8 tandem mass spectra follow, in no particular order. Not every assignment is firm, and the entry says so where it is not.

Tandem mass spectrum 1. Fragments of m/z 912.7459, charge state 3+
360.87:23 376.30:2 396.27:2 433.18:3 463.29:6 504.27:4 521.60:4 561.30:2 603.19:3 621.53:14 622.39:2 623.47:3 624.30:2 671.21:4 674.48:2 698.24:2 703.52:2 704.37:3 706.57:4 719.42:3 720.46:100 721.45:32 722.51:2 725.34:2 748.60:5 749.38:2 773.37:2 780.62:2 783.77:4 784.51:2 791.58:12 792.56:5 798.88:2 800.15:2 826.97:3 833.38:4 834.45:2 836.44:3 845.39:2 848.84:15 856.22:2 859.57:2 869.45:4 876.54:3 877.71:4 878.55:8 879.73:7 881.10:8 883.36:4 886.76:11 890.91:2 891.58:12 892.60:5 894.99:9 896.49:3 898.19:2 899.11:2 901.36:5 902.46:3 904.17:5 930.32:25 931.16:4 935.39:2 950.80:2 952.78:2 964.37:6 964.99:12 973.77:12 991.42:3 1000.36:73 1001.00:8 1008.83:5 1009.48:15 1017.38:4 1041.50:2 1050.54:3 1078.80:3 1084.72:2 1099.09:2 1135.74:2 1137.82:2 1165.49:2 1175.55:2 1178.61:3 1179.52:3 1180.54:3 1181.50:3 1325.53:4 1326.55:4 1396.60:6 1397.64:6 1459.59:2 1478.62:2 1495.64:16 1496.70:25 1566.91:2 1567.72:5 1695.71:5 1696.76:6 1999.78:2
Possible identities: {"VYDYYETDEFAVAEYSAPC(cam)SK(tmt)": "secure"}
Peak identities:
* 376.30 = y1
* 463.29 = y2
* 623.47 = y3
* 720.46 = y4
* 360.87 = y4++
* 791.58 = y5
* 396.27 = y5++
* 878.55 = y6
* 1041.50 = y7
* 621.53 = y9++
* 706.57 = y11++
* 704.37 = b5
* 833.38 = b6
* 1178.61 = b9
* 1325.53 = b10
* 1396.60 = b11
* 1495.64 = b12
* 1695.71 = b14
* 848.84 = b14++
* 930.32 = b15++
* 973.77 = b16++
* 1000.36 = b17-H2O++
* 721.45 = y4 isotope
* 792.56 = y5 isotope
* 834.45 = b6 isotope
* 1397.64 = b11 isotope

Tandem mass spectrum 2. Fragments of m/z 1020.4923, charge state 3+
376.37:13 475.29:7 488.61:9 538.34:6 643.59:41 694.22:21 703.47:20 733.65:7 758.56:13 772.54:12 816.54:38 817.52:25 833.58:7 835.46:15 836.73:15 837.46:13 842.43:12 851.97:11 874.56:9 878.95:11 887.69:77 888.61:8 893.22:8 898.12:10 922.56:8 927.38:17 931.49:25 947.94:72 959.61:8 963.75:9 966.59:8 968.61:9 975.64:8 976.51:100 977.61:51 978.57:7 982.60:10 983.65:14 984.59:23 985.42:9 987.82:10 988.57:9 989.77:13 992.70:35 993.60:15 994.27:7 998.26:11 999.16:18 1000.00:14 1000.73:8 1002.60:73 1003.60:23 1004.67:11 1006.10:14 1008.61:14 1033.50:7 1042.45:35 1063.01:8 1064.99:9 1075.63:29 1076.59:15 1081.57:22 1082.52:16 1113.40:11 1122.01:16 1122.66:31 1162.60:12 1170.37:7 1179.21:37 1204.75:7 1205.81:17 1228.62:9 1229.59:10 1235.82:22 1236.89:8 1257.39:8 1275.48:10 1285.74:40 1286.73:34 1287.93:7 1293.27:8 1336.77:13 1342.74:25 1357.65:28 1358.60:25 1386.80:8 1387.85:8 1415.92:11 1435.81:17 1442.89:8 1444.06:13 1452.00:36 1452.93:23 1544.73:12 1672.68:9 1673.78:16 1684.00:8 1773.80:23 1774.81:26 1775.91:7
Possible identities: {"(tmt)-TNDC(cam)DFVFEWETPIVC(cam)PDEVK(tmt) via the M+1 peak": "uncertain", "(tmt)-TN(deam)DC(cam)DFVFEWETPIVC(cam)PDEVK(tmt)": "outside chance"}
A deamidated peptide is hard to tell from a heavier isotope of the unmodified one.
Peak identities under the best match:
* 376.37 = y1
* 475.29 = y2
* 816.54 = y5
* 976.51 = y6
* 1075.63 = y7
* 538.34 = y7++
* 1285.74 = y9
* 643.59 = y9++
* 1386.80 = y10
* 694.22 = y10++
* 758.56 = y11++
* 989.77 = y14++
* 835.46 = b5
* 982.60 = b6
* 1081.57 = b7
* 1228.62 = b8
* 1357.65 = b9
* 772.54 = b10++
* 1672.68 = b11
* 1773.80 = b12
* 887.69 = b12++
* 992.70 = b14++
* 1042.45 = b15++
* 1122.01 = b16++
* 959.61 = y6-NH3
* 983.65 = b14-H2O++
* 817.52 = y5 isotope
* 977.61 = y6 isotope
* 1076.59 = y7 isotope
* 1082.52 = b7 isotope
* 1286.73 = y9 isotope
* 1358.60 = b9 isotope
* 1387.85 = y10 isotope
* 1774.81 = b12 isotope

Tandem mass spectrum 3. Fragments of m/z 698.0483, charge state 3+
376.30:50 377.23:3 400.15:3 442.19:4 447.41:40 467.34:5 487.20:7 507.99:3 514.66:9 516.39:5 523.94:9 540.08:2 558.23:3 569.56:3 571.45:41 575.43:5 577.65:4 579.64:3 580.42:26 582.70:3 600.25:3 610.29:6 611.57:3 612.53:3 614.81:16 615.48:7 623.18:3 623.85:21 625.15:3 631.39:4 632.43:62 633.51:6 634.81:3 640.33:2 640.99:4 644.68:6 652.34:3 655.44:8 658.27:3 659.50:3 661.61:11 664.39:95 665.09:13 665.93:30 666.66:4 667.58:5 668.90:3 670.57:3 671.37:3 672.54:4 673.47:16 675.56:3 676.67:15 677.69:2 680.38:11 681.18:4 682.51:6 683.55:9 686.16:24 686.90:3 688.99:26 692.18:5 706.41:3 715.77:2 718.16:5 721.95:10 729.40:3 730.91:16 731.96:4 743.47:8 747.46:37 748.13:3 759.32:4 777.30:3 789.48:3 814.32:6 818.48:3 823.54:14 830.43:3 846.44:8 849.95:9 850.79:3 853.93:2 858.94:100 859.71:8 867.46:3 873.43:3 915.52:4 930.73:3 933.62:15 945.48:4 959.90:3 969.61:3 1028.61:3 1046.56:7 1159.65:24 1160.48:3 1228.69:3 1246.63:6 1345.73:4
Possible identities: {"(tmt)-VNTAGASDTLSVN(deam)GQAK(tmt)": "secure"}
Peak identities:
* 376.30 = y1
* 447.41 = y2
* 575.43 = y3
* 632.43 = y4
* 747.46 = y5
* 846.44 = y6
* 933.62 = y7
* 743.47 = b6
* 830.43 = b7
* 945.48 = b8
* 1159.65 = b10
* 580.42 = b10++
* 1246.63 = b11
* 623.85 = b11++
* 1345.73 = b12
* 673.47 = b12++
* 823.54 = b15++
* 858.94 = b16++
* 729.40 = y5-H2O
* 915.52 = y7-H2O
* 655.44 = b5-NH3
* 571.45 = b10-H2O++
* 1228.69 = b11-H2O
* 614.81 = b11-H2O++
* 664.39 = b12-H2O++
* 721.95 = b13-H2O++
* 849.95 = b16-H2O++
* 516.39 = a3
* 523.94 = y8++ or b9++
* 377.23 = y1 isotope
* 633.51 = y4 isotope
* 1160.48 = b10 isotope

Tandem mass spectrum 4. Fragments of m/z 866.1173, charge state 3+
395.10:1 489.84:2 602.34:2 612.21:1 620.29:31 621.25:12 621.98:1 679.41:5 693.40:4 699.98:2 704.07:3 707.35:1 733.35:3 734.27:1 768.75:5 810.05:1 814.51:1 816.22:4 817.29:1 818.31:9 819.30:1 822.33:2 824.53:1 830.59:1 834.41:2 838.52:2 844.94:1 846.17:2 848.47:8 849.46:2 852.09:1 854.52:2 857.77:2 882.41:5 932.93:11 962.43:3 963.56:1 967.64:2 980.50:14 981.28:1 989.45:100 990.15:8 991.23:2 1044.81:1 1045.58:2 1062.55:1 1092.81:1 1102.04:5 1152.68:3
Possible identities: {"(tmt)-K(tmt)DEFPFALEVQTLPQTC(cam)D": "secure"}
Peak identities:
* 620.29 = y5
* 733.35 = y6
* 834.41 = y7
* 962.43 = y8
* 704.07 = b8++
* 768.75 = b9++
* 818.31 = b10++
* 882.41 = b11++
* 932.93 = b12++
* 989.45 = b13++
* 1102.04 = b15++
* 980.50 = b13-H2O++ or b13-NH3++
* 621.25 = y5 isotope
* 734.27 = y6 isotope
* 963.56 = y8 isotope

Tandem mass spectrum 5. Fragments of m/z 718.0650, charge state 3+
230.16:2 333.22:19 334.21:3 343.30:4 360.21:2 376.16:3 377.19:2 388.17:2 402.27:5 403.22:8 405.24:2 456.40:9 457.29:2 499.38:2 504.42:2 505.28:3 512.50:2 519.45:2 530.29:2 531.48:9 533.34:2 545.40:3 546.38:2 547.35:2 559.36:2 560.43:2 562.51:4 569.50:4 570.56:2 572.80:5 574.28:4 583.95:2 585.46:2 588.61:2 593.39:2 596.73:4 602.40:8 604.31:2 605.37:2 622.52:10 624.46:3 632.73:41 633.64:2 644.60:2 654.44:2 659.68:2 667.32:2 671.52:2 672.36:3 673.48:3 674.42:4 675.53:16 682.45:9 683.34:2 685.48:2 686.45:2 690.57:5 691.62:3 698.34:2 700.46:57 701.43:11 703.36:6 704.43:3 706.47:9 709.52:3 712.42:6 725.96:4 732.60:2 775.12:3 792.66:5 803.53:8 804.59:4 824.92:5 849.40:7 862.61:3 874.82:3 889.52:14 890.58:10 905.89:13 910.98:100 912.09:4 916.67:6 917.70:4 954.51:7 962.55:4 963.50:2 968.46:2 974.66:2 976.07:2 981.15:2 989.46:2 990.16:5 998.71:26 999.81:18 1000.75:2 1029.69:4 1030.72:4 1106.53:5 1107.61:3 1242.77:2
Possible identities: {"(tmt)-LLIYAILPDGEVVGDSAR, carrying a sodium ion in place of a proton (+21.982 Da) at an undetermined site": "probable"}
Peak identities:
* 333.22 = y3
* 505.28 = y5
* 604.31 = y6
* 703.36 = y7
* 675.53 = y13++
* 905.89 = y17++
* 343.30 = b1
* 569.50 = b3
* 732.60 = b4
* 803.53 = b5
* 916.67 = b6
* 1029.69 = b7
* 910.98 = b15++
* 456.40 = b2 or y9++
* 704.43 = y7 isotope
* 804.59 = b5 isotope

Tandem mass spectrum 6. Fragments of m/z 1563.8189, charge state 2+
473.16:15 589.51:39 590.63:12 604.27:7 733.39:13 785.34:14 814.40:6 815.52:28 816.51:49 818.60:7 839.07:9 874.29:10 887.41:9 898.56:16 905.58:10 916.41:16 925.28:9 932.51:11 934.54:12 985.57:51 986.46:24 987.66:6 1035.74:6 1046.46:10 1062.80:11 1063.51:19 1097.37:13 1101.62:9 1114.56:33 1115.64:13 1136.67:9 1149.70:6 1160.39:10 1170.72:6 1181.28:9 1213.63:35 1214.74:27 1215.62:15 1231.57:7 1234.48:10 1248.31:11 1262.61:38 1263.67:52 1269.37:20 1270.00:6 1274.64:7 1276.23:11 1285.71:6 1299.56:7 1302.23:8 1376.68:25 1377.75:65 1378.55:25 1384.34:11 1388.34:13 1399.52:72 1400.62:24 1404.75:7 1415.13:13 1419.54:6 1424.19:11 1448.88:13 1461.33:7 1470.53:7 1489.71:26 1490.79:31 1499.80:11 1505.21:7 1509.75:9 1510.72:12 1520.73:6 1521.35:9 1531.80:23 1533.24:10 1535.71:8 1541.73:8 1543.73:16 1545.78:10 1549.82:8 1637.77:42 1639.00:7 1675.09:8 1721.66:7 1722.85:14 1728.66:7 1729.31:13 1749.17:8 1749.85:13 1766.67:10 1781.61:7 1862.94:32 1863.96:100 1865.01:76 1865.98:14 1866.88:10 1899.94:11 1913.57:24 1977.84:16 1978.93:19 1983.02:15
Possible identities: {"(tmt)-VPYPVFESNPEFLYVEGLPEGIPFR via the M+2 peak": "favoured"}
Peak identities:
* 815.52 = y7
* 985.57 = y9
* 1114.56 = y10
* 1213.63 = y11
* 1376.68 = y12
* 1489.71 = y13
* 1862.94 = y16
* 1170.72 = y20++
* 785.34 = b5
* 932.51 = b6
* 1262.61 = b9
* 1983.02 = a15
* 589.51 = y5 or b3
* 986.46 = y9 isotope
* 1115.64 = y10 isotope
* 1214.74 = y11 isotope

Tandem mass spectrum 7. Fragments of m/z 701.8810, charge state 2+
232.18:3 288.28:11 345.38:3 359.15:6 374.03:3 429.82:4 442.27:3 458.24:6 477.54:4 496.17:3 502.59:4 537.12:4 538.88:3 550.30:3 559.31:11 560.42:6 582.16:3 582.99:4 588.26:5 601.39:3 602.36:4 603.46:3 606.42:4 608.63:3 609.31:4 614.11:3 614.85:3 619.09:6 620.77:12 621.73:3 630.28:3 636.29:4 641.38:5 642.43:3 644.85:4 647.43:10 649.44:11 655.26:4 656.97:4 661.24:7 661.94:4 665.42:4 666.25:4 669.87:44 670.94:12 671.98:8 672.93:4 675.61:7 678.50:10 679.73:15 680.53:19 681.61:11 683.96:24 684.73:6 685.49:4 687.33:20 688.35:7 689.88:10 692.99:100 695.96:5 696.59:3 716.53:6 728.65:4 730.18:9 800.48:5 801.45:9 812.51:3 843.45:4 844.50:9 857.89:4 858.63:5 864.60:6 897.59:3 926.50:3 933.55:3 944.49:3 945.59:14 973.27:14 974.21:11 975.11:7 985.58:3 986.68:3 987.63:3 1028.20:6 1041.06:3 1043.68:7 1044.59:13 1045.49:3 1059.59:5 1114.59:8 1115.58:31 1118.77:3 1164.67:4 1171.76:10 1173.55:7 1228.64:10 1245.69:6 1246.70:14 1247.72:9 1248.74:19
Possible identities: {"(tmt)-EAEQLGQEIR via the M+1 peak": "probable", "(tmt)-EAEQLGQ(deam)EIR": "outside chance", "(tmt)-EAEQ(deam)LGQEIR": "outside chance"}
A deamidated peptide is hard to tell from a heavier isotope of the unmodified one.
Peak identities under the best match:
* 288.28 = y2
* 602.36 = y5
* 843.45 = y7
* 1043.68 = y9
* 359.15 = b1
* 559.31 = b3
* 687.33 = b4
* 800.48 = b5
* 985.58 = b7
* 1114.59 = b8
* 688.35 = b4 isotope

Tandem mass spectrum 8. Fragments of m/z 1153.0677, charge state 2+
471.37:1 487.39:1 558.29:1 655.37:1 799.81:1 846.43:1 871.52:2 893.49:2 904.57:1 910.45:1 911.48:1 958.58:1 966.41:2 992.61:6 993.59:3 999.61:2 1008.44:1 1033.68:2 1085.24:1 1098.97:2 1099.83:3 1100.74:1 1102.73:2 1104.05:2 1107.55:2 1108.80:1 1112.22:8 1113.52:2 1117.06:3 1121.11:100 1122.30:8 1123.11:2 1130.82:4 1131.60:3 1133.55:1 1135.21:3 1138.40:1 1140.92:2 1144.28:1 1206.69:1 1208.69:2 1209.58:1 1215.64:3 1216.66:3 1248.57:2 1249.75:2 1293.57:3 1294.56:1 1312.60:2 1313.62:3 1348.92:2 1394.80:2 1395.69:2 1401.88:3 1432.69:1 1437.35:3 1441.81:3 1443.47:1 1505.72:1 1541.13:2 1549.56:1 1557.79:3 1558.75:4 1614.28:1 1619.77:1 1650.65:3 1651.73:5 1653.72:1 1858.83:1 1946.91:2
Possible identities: {"(tmt)-EQM(ox)IYWTDVTTQGSMIR via the M+1 peak": "probable"}
Peak identities:
* 992.61 = y9
* 1557.79 = y13
* 993.59 = y9 isotope

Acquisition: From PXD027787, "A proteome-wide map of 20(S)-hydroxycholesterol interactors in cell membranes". Species of origin: Mus musculus. The enzyme used for digestion was trypsin. Fragmented using CID. Fragment masses are of low resolution, good to about 0.5 m/z.